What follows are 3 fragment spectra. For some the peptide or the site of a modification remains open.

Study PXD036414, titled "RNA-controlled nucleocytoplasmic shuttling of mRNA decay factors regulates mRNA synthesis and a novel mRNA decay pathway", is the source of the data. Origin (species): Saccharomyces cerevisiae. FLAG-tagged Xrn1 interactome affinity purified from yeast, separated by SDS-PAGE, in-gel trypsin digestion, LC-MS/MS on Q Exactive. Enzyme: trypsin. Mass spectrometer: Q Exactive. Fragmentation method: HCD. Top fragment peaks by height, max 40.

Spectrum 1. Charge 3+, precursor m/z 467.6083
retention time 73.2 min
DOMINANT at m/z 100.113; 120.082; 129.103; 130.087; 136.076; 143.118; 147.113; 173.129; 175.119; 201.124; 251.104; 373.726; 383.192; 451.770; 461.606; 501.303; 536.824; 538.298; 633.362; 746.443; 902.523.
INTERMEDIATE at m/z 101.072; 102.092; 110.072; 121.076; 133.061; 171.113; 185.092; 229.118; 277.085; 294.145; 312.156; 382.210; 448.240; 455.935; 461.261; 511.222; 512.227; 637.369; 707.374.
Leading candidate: QTVAVGVIK[Carbamidomethyl]SVDK - likely
Precursor neutral mass: 1399.803 Da
Ions assigned: 101.072 = a1; 129.103 = y1-H2O; 130.087 = y1-NH3; 143.118 = internal-VA-CO; 147.113 = y1; 171.113 = internal-VA; 173.129 = internal-TV-CO; 201.124 = internal-TV; 312.156 = b3-NH3; 373.726 = y6^2; 382.210 = b4-H2O; 383.192 = b4-NH3; 448.240 = y4; 451.770 = y8^2; 461.606 = p-H2O^3; 501.303 = y9^2; 536.824 = y10^2; 538.298 = b6-H2O; 633.362 = y5; 637.369 = b7-H2O; 746.443 = y6; 902.523 = y8

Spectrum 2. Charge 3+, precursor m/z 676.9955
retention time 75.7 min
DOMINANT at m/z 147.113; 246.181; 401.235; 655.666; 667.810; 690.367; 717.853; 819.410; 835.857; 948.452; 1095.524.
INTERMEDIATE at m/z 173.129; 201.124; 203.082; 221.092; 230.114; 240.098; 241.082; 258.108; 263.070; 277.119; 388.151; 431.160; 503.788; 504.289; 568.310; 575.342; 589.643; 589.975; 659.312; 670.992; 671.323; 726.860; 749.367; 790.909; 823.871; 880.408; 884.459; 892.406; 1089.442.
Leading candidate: M[Oxidation]DSVKW[Oxidation]DESRFQEIVK - likely
Precursor neutral mass: 2027.965 Da
Ions assigned: 147.113 = y1; 246.181 = y2; 263.070 = b2; 431.160 = b4-H2O; 503.788 = y8^2; 568.310 = y9^2; 589.643 = y14^3; 589.975 = y14^3 M+1; 655.666 = p-CH4SO^3; 670.992 = p-H2O^3; 671.323 = p-NH3^3; 717.853 = y11-H2O^2; 726.860 = y11^2; 790.909 = y12^2; 835.857 = b13^2; 892.406 = b14^2

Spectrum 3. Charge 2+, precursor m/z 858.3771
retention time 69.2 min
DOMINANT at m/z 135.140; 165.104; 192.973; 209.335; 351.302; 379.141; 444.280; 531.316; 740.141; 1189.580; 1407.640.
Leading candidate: FC[Carbamidomethyl]AM[Oxidation]TGDGVNDSPSLK at M+1 - very likely
Monoisotopic mass: 1713.7338 Da
Precursor neutral mass: 1714.740 Da (M+1 peak)
Ions assigned: 379.141 = b3; 444.280 = y4; 531.316 = y5; 1189.580 = y12; 1407.640 = y14